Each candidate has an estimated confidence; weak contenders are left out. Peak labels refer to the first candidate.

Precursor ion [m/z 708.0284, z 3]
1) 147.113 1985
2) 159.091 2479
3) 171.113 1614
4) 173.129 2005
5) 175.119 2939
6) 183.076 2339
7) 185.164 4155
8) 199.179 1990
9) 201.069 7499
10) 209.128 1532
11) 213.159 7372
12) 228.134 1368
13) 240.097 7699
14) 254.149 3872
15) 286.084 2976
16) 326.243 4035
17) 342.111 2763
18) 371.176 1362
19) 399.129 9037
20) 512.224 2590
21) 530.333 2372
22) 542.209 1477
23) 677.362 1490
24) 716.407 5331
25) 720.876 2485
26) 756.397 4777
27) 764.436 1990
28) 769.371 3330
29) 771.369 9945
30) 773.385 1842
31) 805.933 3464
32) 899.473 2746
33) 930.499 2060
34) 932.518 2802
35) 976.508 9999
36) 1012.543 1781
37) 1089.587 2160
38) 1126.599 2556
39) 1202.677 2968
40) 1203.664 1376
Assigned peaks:
147.113,y1
342.111,b2
399.129,b3
512.224,b4
677.362,y11(2+)
720.876,y12(2+)
756.397,y13(2+)
771.369,y6
805.933,y14(2+)
899.473,y7
1012.543,y8
1126.599,y9
What it could be: {"[+42.0106]-AC[+125.0477]GLVASNLNLKPGEC[+125.0477]LK": "near certain, 99%"}
Elemental formula: C92H152N24O29S2
Theoretical neutral mass: 2121.0598 Da
Precursor error: +1.7 ppm
Source protein: Galectin-1 (Lgals1, P11762)
Location: 2-19
Protein's organism: Rattus norvegicus
Measured neutral mass: 2121.063 Da
Order not fixed by the main ion series: A1-C2, N8-L9, P13-L17

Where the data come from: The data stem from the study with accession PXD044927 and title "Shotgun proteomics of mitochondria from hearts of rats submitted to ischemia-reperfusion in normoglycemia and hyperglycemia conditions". The sample comes from Rattus norvegicus. Experimental condition: material: cardiac mitochondria; treatment: ex vivo ischemia-reperfusion; medium: hyperglycemic Krebs-Henseleit buffer. Cleavage enzyme: trypsin. Tandem mass spectra were obtained on Q Exactive HF.